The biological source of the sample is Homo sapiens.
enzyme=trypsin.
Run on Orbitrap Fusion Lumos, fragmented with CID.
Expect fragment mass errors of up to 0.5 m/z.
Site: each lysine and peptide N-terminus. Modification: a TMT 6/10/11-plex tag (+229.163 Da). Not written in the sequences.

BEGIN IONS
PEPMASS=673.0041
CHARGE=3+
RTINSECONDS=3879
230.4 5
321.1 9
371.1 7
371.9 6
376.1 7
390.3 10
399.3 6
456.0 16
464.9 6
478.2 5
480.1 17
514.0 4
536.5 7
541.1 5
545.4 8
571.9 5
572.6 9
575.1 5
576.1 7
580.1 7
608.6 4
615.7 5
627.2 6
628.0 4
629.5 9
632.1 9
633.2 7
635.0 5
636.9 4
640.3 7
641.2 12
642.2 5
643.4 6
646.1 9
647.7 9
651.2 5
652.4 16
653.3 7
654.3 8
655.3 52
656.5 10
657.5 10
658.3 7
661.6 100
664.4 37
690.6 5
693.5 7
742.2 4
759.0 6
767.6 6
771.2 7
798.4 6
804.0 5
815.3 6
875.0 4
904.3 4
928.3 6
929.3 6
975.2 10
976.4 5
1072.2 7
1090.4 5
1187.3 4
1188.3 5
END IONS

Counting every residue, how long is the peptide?
Its length is 16 residues.

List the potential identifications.
GQVLSTINTNQM[Oxidation]NNTH
Posterior probability: 0.98

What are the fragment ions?
ion	m/z
y3	371.1
y5	632.1
y8	975.2
y9++	545.4
y11++	652.4
b4	627.2
b6	815.3
b9++	572.6
b10++	629.5
b11++	693.5
y6-H2O	742.2
b6-NH3	798.4
y8 isotope	976.4

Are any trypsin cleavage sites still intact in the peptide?
There are none.

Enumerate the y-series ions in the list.
y3, y5, y8, y9 and y11.